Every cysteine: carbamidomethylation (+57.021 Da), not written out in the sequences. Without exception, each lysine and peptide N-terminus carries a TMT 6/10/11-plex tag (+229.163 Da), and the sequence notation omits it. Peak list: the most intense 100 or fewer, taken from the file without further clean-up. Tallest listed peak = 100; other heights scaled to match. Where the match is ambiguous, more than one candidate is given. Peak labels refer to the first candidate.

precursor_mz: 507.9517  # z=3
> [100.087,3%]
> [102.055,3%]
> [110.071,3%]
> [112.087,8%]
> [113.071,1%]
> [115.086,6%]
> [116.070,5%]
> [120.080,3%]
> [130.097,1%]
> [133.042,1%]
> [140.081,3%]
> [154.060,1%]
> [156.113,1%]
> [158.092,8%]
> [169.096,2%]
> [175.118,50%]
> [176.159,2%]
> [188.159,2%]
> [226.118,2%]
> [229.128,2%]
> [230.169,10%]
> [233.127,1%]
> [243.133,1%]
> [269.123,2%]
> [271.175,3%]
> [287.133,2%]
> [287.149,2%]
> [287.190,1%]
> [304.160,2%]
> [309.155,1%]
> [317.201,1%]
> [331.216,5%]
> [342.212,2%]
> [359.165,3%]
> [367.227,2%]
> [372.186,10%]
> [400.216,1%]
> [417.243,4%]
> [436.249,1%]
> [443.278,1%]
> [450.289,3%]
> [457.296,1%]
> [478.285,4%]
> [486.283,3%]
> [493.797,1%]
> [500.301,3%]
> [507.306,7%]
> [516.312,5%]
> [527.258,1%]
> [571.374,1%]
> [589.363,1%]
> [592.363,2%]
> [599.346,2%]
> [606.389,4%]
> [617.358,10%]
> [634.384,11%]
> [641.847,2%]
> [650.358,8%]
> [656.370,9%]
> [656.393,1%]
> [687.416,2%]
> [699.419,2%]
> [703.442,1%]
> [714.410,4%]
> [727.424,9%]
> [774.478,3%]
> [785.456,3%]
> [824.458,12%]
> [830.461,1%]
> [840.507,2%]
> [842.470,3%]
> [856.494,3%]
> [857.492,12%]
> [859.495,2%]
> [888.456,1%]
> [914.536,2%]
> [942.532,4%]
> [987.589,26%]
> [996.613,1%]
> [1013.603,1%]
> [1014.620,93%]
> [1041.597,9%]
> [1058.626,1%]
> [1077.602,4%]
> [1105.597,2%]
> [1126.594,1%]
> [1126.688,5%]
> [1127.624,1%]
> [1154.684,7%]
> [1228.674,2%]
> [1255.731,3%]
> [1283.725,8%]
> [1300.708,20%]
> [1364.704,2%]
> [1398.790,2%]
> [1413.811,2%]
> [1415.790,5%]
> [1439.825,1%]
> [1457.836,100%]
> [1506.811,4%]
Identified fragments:
* 102.06 = imm E
* 112.09 = imm R-NH3
* 120.08 = imm F
* 158.09 = y(1)-NH3
* 175.12 = y(1)
* 226.12 = int(PAG)
* 230.17 = cleaved tag
* 287.13 = y(2)-NH3
* 304.16 = y(2)
* 331.22 = b(1)
* 400.22 = y(3)-NH3
* 417.24 = y(3)
* 450.29 = a(2)
* 478.29 = b(2)
* 516.31 = y(4)
* 599.35 = y(5)-CH4SO
* 606.39 = a(3)
* 617.36 = b(3)-NH3
* 634.38 = b(3)
* 656.37 = y(6)-CH4SO
* 714.41 = b(4)-NH3
* 824.46 = y(8)-CH4SO
* 842.47 = b(6)-NH3
* 859.50 = b(6)
* 888.46 = y(8)
* 942.53 = b(7)-CH4SO
* 1041.60 = b(8)-CH4SO
* 1077.60 = a(8)
* 1105.60 = b(8)
* 1127.62 = y(10)-CH4SO
* 1154.68 = b(9)-CH4SO
* 1283.73 = b(10)-CH4SO
Candidate sequences:
1. TFRPAGM(+15.99)VIER, probability 99%
PTMs: oxidation on M7 | Elemental formula: C64[13C]4H113N18[15N]O18S | Monoisotopic mass: 1520.8336 Da | Matched intensity: 34% | Cleavages seen: 8 of 10 | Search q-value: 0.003 | Organism: Nematostella vectensis | Neutral mass: 1520.833 Da

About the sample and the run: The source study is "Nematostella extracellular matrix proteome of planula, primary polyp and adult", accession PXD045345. Organism(s): Nematostella vectensis. Conditions of this sample: material: decellularized mesoglea (extracellular matrix). Digestion protease: trypsin. Tandem mass spectra were obtained on Q Exactive.